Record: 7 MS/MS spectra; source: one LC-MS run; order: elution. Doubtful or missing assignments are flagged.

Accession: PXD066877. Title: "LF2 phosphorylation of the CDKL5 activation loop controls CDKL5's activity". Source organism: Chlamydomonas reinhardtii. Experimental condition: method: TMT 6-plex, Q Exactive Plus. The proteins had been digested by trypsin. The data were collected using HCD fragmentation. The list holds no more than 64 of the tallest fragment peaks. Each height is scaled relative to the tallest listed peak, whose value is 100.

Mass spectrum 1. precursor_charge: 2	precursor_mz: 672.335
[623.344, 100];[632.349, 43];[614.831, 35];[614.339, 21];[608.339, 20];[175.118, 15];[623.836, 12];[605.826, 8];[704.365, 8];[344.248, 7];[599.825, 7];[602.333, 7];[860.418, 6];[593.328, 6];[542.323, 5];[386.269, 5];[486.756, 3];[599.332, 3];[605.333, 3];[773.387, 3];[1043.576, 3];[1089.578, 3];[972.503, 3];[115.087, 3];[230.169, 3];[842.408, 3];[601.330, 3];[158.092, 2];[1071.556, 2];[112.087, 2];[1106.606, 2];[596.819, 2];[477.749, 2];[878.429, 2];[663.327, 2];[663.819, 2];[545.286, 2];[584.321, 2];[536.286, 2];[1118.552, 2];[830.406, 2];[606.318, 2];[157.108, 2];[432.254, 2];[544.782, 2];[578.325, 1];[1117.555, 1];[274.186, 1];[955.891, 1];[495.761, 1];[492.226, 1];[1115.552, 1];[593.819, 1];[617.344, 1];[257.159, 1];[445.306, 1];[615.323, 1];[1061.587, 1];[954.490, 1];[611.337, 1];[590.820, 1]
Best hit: (+229.16)-RSS(+79.97)GTNASVR (confidence 0.85); alternatively (+229.16)-RS(+79.97)SGTNASVR (confidence 0.10)
The fragments leave the site open.
Marked peaks for the first candidate:
[623.344, 100] precursor-98^2+;[632.349, 43] ?;[614.831, 35] ?;[614.339, 21] ?;[608.339, 20] ?;[175.118, 15] y1;[623.836, 12] ?;[605.826, 8] ?;[704.365, 8] y7;[344.248, 7] ?;[599.825, 7] ?;[602.333, 7] ?;[860.418, 6] y9-98;[593.328, 6] ?;[542.323, 5] b3-98;[386.269, 5] b1;[486.756, 3] b8-98^2+;[599.332, 3] ?;[605.333, 3] ?;[773.387, 3] y8-98;[1043.576, 3] ?;[1089.578, 3] ?;[972.503, 3] b8-98;[115.087, 3] ?;[230.169, 3] tag ion;[842.408, 3] ?;[601.330, 3] ?;[158.092, 2] y1-17;[1071.556, 2] ?;[112.087, 2] imm(R-17);[1106.606, 2] ?;[596.819, 2] ?;[477.749, 2] ?;[878.429, 2] ?;[663.327, 2] precursor-18^2+;[663.819, 2] precursor-17^2+;[545.286, 2] ?;[584.321, 2] ?;[536.286, 2] b9-98^2+;[1118.552, 2] ?;[830.406, 2] ?;[606.318, 2] ?;[157.108, 2] y1-18;[432.254, 2] y4;[544.782, 2] ?;[578.325, 1] ?;[1117.555, 1] ?;[274.186, 1] y2;[955.891, 1] ?;[495.761, 1] ?;[492.226, 1] b7^2+;[1115.552, 1] ?;[593.819, 1] ?;[617.344, 1] ?;[257.159, 1] y2-17;[445.306, 1] a2;[615.323, 1] ?;[1061.587, 1] ?;[954.490, 1] ?;[611.337, 1] ?;[590.820, 1] ?

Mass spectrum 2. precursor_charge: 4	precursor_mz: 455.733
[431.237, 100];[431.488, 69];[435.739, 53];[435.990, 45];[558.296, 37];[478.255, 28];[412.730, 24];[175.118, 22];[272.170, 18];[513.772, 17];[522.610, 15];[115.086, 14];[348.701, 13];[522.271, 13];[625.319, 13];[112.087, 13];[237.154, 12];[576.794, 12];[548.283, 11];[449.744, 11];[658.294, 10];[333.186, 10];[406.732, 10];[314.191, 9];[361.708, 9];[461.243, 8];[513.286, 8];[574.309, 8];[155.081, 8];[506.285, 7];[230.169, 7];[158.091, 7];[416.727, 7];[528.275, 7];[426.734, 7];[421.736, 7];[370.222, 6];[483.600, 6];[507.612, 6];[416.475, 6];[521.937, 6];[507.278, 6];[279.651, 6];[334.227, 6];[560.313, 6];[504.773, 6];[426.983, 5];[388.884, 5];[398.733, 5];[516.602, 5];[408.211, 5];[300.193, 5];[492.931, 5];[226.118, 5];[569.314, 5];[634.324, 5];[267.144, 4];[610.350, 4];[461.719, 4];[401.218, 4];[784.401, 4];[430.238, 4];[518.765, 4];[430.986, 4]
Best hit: (+229.16)-SRPGS(+79.97)AGPSRPQSAR (confidence 0.99)
Marked peaks:
[431.237, 100] precursor-98^4+;[431.488, 69] precursor-98^4+ isotope;[435.739, 53] ?;[435.990, 45] ?;[558.296, 37] y5;[478.255, 28] y9^2+;[412.730, 24] b7-98^2+;[175.118, 22] y1;[272.170, 18] ?;[513.772, 17] y10^2+;[522.610, 15] ?;[115.086, 14] ?;[348.701, 13] b5-98^2+;[522.271, 13] ?;[625.319, 13] y13-98^2+;[112.087, 13] imm(R-17);[237.154, 12] b2^2+;[576.794, 12] y12-98^2+;[548.283, 11] y11-98^2+;[449.744, 11] y8^2+;[658.294, 10] ?;[333.186, 10] y3;[406.732, 10] ?;[314.191, 9] b4^2+;[361.708, 9] ?;[461.243, 8] y4;[513.286, 8] ?;[574.309, 8] ?;[155.081, 8] internal-PG;[506.285, 7] ?;[230.169, 7] tag ion;[158.091, 7] y1-17;[416.727, 7] ?;[528.275, 7] ?;[426.734, 7] ?;[421.736, 7] ?;[370.222, 6] ?;[483.600, 6] ?;[507.612, 6] ?;[416.475, 6] ?;[521.937, 6] ?;[507.278, 6] ?;[279.651, 6] y5^2+;[334.227, 6] ?;[560.313, 6] ?;[504.773, 6] b9-98^2+;[426.983, 5] ?;[388.884, 5] ?;[398.733, 5] ?;[516.602, 5] ?;[408.211, 5] ?;[300.193, 5] ?;[492.931, 5] ?;[226.118, 5] internal-PQ;[569.314, 5] ?;[634.324, 5] ?;[267.144, 4] ?;[610.350, 4] b4-17;[461.719, 4] b7^2+;[401.218, 4] y7^2+;[784.401, 4] y7-17;[430.238, 4] ?;[518.765, 4] ?;[430.986, 4] ?

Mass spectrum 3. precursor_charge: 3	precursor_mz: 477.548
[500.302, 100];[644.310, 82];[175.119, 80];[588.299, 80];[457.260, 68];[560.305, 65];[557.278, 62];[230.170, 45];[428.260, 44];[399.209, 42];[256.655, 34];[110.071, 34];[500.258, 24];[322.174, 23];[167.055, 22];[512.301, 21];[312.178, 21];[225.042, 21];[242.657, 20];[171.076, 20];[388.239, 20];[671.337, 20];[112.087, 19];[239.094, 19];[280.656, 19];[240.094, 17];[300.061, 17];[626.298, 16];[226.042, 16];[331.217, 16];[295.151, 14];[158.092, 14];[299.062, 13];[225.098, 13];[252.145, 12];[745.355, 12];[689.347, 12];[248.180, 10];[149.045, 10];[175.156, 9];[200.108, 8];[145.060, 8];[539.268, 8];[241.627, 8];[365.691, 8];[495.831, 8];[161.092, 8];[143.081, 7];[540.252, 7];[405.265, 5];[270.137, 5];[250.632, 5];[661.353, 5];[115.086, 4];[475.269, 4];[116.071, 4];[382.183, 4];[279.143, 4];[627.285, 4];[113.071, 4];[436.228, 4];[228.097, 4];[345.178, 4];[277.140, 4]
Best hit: (+229.16)-TGS(+79.97)MTSGTSHR (confidence 0.98)
Marked peaks:
[500.302, 100] ?;[644.310, 82] y6;[175.119, 80] y1;[588.299, 80] b4-98;[457.260, 68] b3-98;[560.305, 65] ?;[557.278, 62] y5;[230.170, 45] tag ion;[428.260, 44] ?;[399.209, 42] y3;[256.655, 34] ?;[110.071, 34] imm(H);[500.258, 24] y4;[322.174, 23] ?;[167.055, 22] ?;[512.301, 21] ?;[312.178, 21] y2;[225.042, 21] ?;[242.657, 20] ?;[171.076, 20] ?;[388.239, 20] b2;[671.337, 20] ?;[112.087, 19] imm(R-17);[239.094, 19] ?;[280.656, 19] ?;[240.094, 17] ?;[300.061, 17] ?;[626.298, 16] y6-18;[226.042, 16] ?;[331.217, 16] b1;[295.151, 14] y2-17;[158.092, 14] y1-17;[299.062, 13] ?;[225.098, 13] internal-SH;[252.145, 12] ?;[745.355, 12] y7;[689.347, 12] b5-98;[248.180, 10] ?;[149.045, 10] ?;[175.156, 9] ?;[200.108, 8] y3^2+;[145.060, 8] internal-SG;[539.268, 8] y5-18;[241.627, 8] y4-18^2+;[365.691, 8] ?;[495.831, 8] ?;[161.092, 8] ?;[143.081, 7] ?;[540.252, 7] y5-17;[405.265, 5] ?;[270.137, 5] y5-18^2+;[250.632, 5] y4^2+;[661.353, 5] ?;[115.086, 4] ?;[475.269, 4] ?;[116.071, 4] ?;[382.183, 4] y3-17;[279.143, 4] y5^2+;[627.285, 4] y6-17;[113.071, 4] ?;[436.228, 4] ?;[228.097, 4] ?;[345.178, 4] ?;[277.140, 4] ?

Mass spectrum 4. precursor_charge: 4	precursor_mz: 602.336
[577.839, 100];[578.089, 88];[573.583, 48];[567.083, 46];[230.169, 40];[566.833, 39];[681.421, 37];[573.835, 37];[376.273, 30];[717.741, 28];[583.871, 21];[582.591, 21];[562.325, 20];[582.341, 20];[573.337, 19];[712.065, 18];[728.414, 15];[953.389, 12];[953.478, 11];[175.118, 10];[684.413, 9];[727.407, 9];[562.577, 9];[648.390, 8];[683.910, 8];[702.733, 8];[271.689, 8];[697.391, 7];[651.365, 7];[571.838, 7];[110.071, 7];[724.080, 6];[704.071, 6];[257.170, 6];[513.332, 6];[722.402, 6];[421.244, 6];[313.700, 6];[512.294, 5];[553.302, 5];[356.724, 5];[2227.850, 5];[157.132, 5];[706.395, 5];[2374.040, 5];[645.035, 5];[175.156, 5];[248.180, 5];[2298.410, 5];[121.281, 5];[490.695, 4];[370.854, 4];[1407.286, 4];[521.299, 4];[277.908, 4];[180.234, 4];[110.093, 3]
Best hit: (+229.16)-RRTS(+79.97)ETAEGAK(+229.16)PAHK(+229.16) (confidence 0.65); alternatively (+229.16)-RRT(+79.97)SETAEGAK(+229.16)PAHK(+229.16) (confidence 0.35)
The fragments leave the site open.
Marked peaks for the first candidate:
[577.839, 100] precursor-98^4+;[578.089, 88] precursor-98^4+ isotope;[573.583, 48] ?;[567.083, 46] ?;[230.169, 40] tag ion;[566.833, 39] ?;[681.421, 37] y4;[573.835, 37] ?;[376.273, 30] y1;[717.741, 28] ?;[583.871, 21] y7^2+;[582.591, 21] ?;[562.325, 20] ?;[582.341, 20] ?;[573.337, 19] ?;[712.065, 18] ?;[728.414, 15] ?;[953.389, 12] ?;[953.478, 11] ?;[175.118, 10] ?;[684.413, 9] y9^2+ isotope;[727.407, 9] ?;[562.577, 9] ?;[648.390, 8] y8^2+;[683.910, 8] y9^2+;[702.733, 8] ?;[271.689, 8] b2^2+;[697.391, 7] ?;[651.365, 7] ?;[571.838, 7] ?;[110.071, 7] imm(H);[724.080, 6] ?;[704.071, 6] ?;[257.170, 6] y2^2+;[513.332, 6] y2;[722.402, 6] ?;[421.244, 6] b5-98^2+;[313.700, 6] b3-17^2+;[512.294, 5] ?;[553.302, 5] ?;[356.724, 5] b4-98^2+;[2227.850, 5] ?;[157.132, 5] ?;[706.395, 5] ?;[2374.040, 5] ?;[645.035, 5] ?;[175.156, 5] ?;[248.180, 5] ?;[2298.410, 5] ?;[121.281, 5] ?;[490.695, 4] ?;[370.854, 4] ?;[1407.286, 4] ?;[521.299, 4] ?;[277.908, 4] ?;[180.234, 4] ?;[110.093, 3] ?

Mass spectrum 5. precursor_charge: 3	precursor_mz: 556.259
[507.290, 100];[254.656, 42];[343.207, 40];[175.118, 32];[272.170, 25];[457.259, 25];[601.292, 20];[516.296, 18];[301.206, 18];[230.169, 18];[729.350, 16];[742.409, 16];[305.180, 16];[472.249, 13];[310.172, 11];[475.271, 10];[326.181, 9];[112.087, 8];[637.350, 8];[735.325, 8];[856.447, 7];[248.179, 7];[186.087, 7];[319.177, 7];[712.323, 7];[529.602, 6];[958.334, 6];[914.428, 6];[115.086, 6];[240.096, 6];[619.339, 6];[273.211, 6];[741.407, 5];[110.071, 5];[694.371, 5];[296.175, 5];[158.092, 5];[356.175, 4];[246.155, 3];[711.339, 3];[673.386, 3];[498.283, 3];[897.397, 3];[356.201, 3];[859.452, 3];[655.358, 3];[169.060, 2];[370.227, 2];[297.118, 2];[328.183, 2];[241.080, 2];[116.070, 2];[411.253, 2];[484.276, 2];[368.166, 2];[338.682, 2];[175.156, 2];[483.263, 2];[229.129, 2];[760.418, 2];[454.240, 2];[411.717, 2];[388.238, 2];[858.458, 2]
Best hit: (+229.16)-ASSPT(+79.97)GQQEEPAR (confidence 0.65); alternatively (+229.16)-ASS(+79.97)PTGQQEEPAR (confidence 0.35)
The fragments leave the site open.
Marked peaks for the first candidate:
[507.290, 100] ?;[254.656, 42] ?;[343.207, 40] y3;[175.118, 32] y1;[272.170, 25] ?;[457.259, 25] b3-18;[601.292, 20] y5;[516.296, 18] ?;[301.206, 18] b1;[230.169, 18] tag ion;[729.350, 16] y6;[742.409, 16] ?;[305.180, 16] ?;[472.249, 13] y4;[310.172, 11] ?;[475.271, 10] b3;[326.181, 9] y3-17;[112.087, 8] imm(R-17);[637.350, 8] ?;[735.325, 8] b5-18;[856.447, 7] ?;[248.179, 7] ?;[186.087, 7] ?;[319.177, 7] ?;[712.323, 7] y6-17;[529.602, 6] ?;[958.334, 6] ?;[914.428, 6] y8;[115.086, 6] ?;[240.096, 6] ?;[619.339, 6] ?;[273.211, 6] a1;[741.407, 5] ?;[110.071, 5] ?;[694.371, 5] ?;[296.175, 5] ?;[158.092, 5] y1-17;[356.175, 4] y6-18^2+;[246.155, 3] y2;[711.339, 3] y6-18;[673.386, 3] ?;[498.283, 3] ?;[897.397, 3] y8-17;[356.201, 3] ?;[859.452, 3] ?;[655.358, 3] b5-98;[169.060, 2] ?;[370.227, 2] b2-18;[297.118, 2] ?;[328.183, 2] ?;[241.080, 2] ?;[116.070, 2] ?;[411.253, 2] ?;[484.276, 2] ?;[368.166, 2] ?;[338.682, 2] ?;[175.156, 2] ?;[483.263, 2] ?;[229.129, 2] y2-17;[760.418, 2] ?;[454.240, 2] y4-18;[411.717, 2] ?;[388.238, 2] b2;[858.458, 2] ?

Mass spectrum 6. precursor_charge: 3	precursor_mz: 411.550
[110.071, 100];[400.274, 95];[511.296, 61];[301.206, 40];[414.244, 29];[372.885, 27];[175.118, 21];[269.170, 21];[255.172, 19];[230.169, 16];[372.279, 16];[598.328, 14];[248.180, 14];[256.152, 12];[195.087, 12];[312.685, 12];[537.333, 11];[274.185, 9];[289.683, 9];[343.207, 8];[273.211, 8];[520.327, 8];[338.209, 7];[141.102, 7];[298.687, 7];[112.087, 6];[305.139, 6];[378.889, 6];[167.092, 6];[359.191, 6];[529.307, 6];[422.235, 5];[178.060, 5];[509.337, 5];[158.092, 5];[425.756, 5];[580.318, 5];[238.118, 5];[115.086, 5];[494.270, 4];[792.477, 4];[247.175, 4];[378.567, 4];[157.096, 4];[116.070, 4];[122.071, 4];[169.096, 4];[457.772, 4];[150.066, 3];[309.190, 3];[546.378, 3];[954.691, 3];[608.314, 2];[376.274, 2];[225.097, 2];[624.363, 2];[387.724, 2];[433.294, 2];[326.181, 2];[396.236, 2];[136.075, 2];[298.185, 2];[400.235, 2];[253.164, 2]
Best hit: (+229.16)-AVHSPAS(+79.97)VR (confidence 0.99)
Marked peaks:
[110.071, 100] imm(H);[400.274, 95] b2;[511.296, 61] y5-98;[301.206, 40] b1;[414.244, 29] y4-98;[372.885, 27] ?;[175.118, 21] y1;[269.170, 21] b3^2+;[255.172, 19] ?;[230.169, 16] tag ion;[372.279, 16] a2;[598.328, 14] y6-98;[248.180, 14] ?;[256.152, 12] y5-98^2+;[195.087, 12] ?;[312.685, 12] b4^2+;[537.333, 11] b3;[274.185, 9] y2;[289.683, 9] ?;[343.207, 8] y3-98;[273.211, 8] a1;[520.327, 8] ?;[338.209, 7] ?;[141.102, 7] internal-PA-28;[298.687, 7] ?;[112.087, 6] imm(R-17);[305.139, 6] y5^2+;[378.889, 6] precursor-98^3+;[167.092, 6] ?;[359.191, 6] ?;[529.307, 6] ?;[422.235, 5] ?;[178.060, 5] ?;[509.337, 5] a3;[158.092, 5] y1-17;[425.756, 5] ?;[580.318, 5] ?;[238.118, 5] ?;[115.086, 5] ?;[494.270, 4] ?;[792.477, 4] ?;[247.175, 4] ?;[378.567, 4] ?;[157.096, 4] ?;[116.070, 4] ?;[122.071, 4] ?;[169.096, 4] internal-PA;[457.772, 4] ?;[150.066, 3] ?;[309.190, 3] ?;[546.378, 3] ?;[954.691, 3] ?;[608.314, 2] ?;[376.274, 2] ?;[225.097, 2] internal-HS;[624.363, 2] b4;[387.724, 2] b6-18^2+;[433.294, 2] ?;[326.181, 2] ?;[396.236, 2] ?;[136.075, 2] ?;[298.185, 2] ?;[400.235, 2] ?;[253.164, 2] ?

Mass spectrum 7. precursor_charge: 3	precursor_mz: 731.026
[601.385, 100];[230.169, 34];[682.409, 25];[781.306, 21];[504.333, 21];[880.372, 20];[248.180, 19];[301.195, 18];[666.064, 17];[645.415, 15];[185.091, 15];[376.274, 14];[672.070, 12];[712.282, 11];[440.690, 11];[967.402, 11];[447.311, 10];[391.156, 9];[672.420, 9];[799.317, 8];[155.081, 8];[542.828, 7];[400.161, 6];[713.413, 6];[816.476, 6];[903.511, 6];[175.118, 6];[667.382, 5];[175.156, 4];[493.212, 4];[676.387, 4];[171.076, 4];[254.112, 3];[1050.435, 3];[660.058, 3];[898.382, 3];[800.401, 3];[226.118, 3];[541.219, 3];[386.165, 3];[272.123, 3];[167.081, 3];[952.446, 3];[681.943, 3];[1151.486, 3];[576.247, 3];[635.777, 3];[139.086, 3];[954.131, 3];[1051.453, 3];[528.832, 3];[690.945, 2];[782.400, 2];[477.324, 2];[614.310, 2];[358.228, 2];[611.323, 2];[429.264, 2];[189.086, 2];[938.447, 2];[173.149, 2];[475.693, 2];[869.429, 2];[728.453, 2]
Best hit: (+229.16)-SS(+79.97)GGNSVSTTTSGSAPGAK(+229.16) (confidence 0.65); alternatively (+229.16)-S(+79.97)SGGNSVSTTTSGSAPGAK(+229.16) (confidence 0.35)
The fragments leave the site open.
Marked peaks for the first candidate:
[601.385, 100] y4;[230.169, 34] tag ion;[682.409, 25] ?;[781.306, 21] b6-18;[504.333, 21] y3;[880.372, 20] b7-18;[248.180, 19] ?;[301.195, 18] y4^2+;[666.064, 17] ?;[645.415, 15] ?;[185.091, 15] ?;[376.274, 14] y1;[672.070, 12] ?;[712.282, 11] b5;[440.690, 11] ?;[967.402, 11] b8-18;[447.311, 10] y2;[391.156, 9] ?;[672.420, 9] y5;[799.317, 8] b6;[155.081, 8] internal-PG;[542.828, 7] ?;[400.161, 6] ?;[713.413, 6] ?;[816.476, 6] y7;[903.511, 6] y8;[175.118, 6] ?;[667.382, 5] ?;[175.156, 4] ?;[493.212, 4] ?;[676.387, 4] ?;[171.076, 4] internal-ST-18;[254.112, 3] ?;[1050.435, 3] ?;[660.058, 3] ?;[898.382, 3] b7;[800.401, 3] b7-98;[226.118, 3] internal-APG;[541.219, 3] b3;[386.165, 3] ?;[272.123, 3] ?;[167.081, 3] ?;[952.446, 3] ?;[681.943, 3] ?;[1151.486, 3] ?;[576.247, 3] ?;[635.777, 3] ?;[139.086, 3] ?;[954.131, 3] ?;[1051.453, 3] ?;[528.832, 3] ?;[690.945, 2] ?;[782.400, 2] ?;[477.324, 2] ?;[614.310, 2] b5-98;[358.228, 2] ?;[611.323, 2] ?;[429.264, 2] ?;[189.086, 2] internal-ST;[938.447, 2] ?;[173.149, 2] ?;[475.693, 2] ?;[869.429, 2] ?;[728.453, 2] ?